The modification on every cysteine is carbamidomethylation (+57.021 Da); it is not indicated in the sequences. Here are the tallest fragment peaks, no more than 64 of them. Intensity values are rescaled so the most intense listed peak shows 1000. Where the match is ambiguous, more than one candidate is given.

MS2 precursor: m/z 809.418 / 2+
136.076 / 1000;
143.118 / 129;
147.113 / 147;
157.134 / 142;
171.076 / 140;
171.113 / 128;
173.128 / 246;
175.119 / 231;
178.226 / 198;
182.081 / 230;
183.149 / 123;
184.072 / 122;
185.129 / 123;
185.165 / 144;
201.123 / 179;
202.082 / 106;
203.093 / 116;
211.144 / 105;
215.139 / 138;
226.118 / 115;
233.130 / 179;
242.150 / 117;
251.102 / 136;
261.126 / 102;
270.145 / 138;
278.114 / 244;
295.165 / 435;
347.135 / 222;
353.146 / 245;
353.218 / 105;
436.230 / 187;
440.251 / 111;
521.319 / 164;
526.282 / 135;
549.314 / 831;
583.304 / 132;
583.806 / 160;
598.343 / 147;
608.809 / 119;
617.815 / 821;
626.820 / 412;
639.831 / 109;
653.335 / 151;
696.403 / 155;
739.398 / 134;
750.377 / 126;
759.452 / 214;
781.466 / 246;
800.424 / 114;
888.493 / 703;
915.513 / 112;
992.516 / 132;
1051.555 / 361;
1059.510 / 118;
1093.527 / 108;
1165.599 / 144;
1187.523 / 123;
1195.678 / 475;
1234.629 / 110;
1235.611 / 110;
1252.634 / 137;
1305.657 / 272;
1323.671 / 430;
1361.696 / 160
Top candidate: ALNHLPLEYNSALY (very strong)
Mods: none
Formula: C75H112N18O22
Theoretical neutral mass: 1616.8199 Da
Share of listed intensity explained: 59%
Backbone bonds with an ion: 10 of 13
Neutral mass: 1616.821 Da
Annotation: 136.076 -> Imm-Y, 549.314 -> b5, 617.815 -> b11-H2O^2, 888.493 -> b8, 295.165 -> y2, 1323.671 -> b12, 626.820 -> b11^2, 1051.555 -> b9, 1305.657 -> b12-H2O, 278.114 -> int(YN), 182.081 -> y1, 759.452 -> b7, 436.230 -> b4, 521.319 -> a5, 583.806 -> b10^2 13C, 653.335 -> b12-H2O^2, 1165.599 -> b10, 157.134 -> a2, 1252.634 -> b11, 526.282 -> b9^2, 583.304 -> b10^2, 185.129 -> b2, 183.149 -> int(LP-CO), 184.072 -> int(NS-H2O), 1234.629 -> b11-H2O, 1235.611 -> b11-NH3, 202.082 -> int(NS), 211.144 -> int(LP)

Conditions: The biological source of the sample is Homo sapiens. Digestion of the proteins employed trypsin. Spectra were acquired by HCD fragmentation; the instrument was Orbitrap Fusion Lumos.